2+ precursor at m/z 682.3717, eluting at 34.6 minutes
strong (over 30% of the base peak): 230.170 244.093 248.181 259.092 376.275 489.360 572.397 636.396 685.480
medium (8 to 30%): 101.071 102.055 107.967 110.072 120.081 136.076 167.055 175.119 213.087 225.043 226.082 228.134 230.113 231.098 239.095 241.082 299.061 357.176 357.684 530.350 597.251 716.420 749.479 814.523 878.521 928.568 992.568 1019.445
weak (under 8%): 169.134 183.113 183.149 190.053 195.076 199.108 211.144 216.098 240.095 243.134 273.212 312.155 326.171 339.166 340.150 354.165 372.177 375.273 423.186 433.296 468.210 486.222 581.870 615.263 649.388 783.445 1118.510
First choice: EEINELM[+15.9949]IK[+229.1629], probability 99%
Molecular formula: C56[13C]4H103N12[15N]O20S; Cleavages seen: 7 of 8; Protein match: Selenoprotein M (Selenom, G4WAW9); Residues: 93-101; Measured neutral mass: 1362.729 Da
What each peak is: 376.275 y1; 489.360 y2; 230.170 cleaved tag; 259.092 b2; 572.397 y3-CH4SO; 636.396 y3; 685.480 y4-CH4SO; 231.098 a2; 749.479 y4; 357.176 internal-EIN; 597.251 b5-H2O; 928.568 y6-CH4SO; 241.082 b2-H2O; 102.055 a1; 814.523 y5-CH4SO; 992.568 y6; 878.521 y5; 372.177 b3; 354.165 b3-H2O; 615.263 b5; 468.210 b4-H2O; 339.166 internal-EIN-H2O; 486.222 b4

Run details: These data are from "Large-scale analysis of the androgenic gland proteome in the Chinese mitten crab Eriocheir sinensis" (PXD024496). Sample: Eriocheir sinensis. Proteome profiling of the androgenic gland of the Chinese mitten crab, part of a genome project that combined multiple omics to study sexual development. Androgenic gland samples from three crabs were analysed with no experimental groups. Sample details: material: androgenic gland. Protease: trypsin. Fragmentation was carried out by HCD, with Q Exactive HF as the instrument.